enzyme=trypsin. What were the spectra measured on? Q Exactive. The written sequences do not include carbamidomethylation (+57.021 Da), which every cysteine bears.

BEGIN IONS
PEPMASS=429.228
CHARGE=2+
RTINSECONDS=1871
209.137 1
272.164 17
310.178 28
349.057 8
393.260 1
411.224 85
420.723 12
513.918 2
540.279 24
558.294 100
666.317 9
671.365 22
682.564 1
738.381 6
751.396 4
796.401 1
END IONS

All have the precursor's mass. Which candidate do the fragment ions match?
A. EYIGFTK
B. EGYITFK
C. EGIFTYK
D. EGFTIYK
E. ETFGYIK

C.

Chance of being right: 99%
Identified fragments: 272.164 (a3); 310.178 (y2); 411.224 (y3); 540.279 (y4-H2O); 558.294 (y4); 671.365 (y5)